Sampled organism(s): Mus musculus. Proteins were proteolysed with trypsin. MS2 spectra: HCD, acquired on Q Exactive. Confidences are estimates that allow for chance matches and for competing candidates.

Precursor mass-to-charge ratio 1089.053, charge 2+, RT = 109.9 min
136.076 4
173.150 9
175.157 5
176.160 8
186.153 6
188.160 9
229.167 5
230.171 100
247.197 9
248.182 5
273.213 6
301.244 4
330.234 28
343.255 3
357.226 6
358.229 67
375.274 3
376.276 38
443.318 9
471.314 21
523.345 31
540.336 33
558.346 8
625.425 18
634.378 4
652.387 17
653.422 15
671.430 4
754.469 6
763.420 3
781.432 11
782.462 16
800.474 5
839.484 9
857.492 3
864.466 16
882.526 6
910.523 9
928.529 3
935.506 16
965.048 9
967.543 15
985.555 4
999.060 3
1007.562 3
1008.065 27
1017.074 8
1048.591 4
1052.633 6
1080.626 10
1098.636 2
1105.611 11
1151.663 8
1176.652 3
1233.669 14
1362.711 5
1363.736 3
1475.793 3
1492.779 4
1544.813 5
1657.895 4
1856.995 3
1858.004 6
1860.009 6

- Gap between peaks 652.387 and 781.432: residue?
  Difference 129.045, in line with glutamate (E) (residue mass 129.043).

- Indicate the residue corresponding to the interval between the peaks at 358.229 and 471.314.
  With a residue mass of 113.084, leucine or isoleucine (L/I) matches the gap of 113.085.

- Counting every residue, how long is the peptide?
  The peptide is 15 residues long.

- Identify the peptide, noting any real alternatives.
  (tmt)-QLS(ph)LEGAGLAM(ox)EEFK(tmt), 0.99

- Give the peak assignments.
  - 230.171: tag ion
- 330.234: a1+
- 358.229: b1+
- 376.276: y1+
- 443.318: a2+
- 471.314: b2+
- 523.345: y2+
- 540.336: b3-H3PO4+
- 634.378: y3-H2O+
- 652.387: y3+
- 653.422: b4-H3PO4+
- 763.420: y4-H2O+
- 781.432: y4+
- 782.462: b5-H3PO4+
- 839.484: b6-H3PO4+
- 864.466: y5-CH4SO+
- 910.523: b7-H3PO4+
- 935.506: y6-CH4SO+
- 967.543: b8-H3PO4+
- 1048.591: y7-CH4SO+
- 1080.626: b9-H3PO4+
- 1105.611: y8-CH4SO+
- 1151.663: b10-H3PO4+
- 1176.652: y9-CH4SO+
- 1233.669: y10-CH4SO+
- 1362.711: y11-CH4SO+
- 1475.793: y12-CH4SO+

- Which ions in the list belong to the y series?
  y1, y2, y3 and y4.

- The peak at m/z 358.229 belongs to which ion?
  Ion b1+ is the peak at m/z 358.229: the first residue (Q), charge 1+.